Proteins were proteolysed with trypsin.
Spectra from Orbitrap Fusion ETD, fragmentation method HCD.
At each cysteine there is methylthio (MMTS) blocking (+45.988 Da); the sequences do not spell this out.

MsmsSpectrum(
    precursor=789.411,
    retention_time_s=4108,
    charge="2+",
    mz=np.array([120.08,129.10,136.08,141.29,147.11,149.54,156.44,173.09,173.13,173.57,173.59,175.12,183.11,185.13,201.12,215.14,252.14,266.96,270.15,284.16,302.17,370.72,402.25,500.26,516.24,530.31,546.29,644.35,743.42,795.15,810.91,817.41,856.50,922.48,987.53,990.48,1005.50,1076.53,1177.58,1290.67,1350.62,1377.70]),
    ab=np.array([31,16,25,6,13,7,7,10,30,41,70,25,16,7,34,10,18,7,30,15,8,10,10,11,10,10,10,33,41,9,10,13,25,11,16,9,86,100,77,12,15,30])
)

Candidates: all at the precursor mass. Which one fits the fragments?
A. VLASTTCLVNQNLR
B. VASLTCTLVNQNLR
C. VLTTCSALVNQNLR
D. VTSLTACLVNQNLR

Candidate D: VTSLTACLVNQNLR. Series b and y, matched ions: 7 for A, 6 for B, 6 for C and 12 for D.

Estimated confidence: 99%
Peak labels: 173.09: internal-TA, 173.13: a2, 175.12: y1, 183.11: b2-H2O, 201.12: b2, 215.14: internal-LT, 270.15: b3-H2O, 284.16: internal-TSL-H2O, 302.17: internal-TSL, 402.25: y3, 530.31: y4, 644.35: y5, 743.42: y6, 817.41: b8-H2O, 856.50: y7, 1005.50: y8, 1076.53: y9, 1177.58: y10, 1290.67: y11, 1377.70: y12